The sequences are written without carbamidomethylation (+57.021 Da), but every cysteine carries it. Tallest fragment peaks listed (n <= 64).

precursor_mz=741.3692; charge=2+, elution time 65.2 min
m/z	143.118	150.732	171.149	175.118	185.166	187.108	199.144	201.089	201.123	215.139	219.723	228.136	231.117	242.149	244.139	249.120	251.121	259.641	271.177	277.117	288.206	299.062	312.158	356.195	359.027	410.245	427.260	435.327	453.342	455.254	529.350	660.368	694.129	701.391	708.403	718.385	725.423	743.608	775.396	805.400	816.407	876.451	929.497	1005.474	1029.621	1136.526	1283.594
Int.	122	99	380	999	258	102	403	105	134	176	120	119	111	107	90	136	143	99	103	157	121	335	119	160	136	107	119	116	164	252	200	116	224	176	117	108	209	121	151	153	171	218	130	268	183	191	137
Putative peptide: VVFMEASDDTLVR
How sure: 0.99
Chemical formula: C64H104N16O22S
Monoisotopic mass: 1480.7232 Da
Error: +0.4 ppm
Intensity explained: 34%
From protein: Nucleotide-binding protein Rv1421 (Rv1421, P9WFQ3)
Position in protein: 101-113
Species: Mycobacterium tuberculosis
Observed mass: 1480.724 Da
Residues whose order the peaks leave open: D8-V12
Ion assignments:
175.118	y1
718.385	y6
805.400	y7
876.451	y8
1005.474	y9
1136.526	y10
1283.594	y11
199.144	b2
171.149	a2

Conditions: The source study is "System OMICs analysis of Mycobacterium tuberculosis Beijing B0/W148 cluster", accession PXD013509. The biological source of the sample is Mycobacterium tuberculosis. Recorded for this sample: material: cells; medium: Middlebrook 7H9 with OADC; extract: whole-cell lysate, in-gel trypsin digest. Protease for the digest: trypsin. Which instrument? Q Exactive.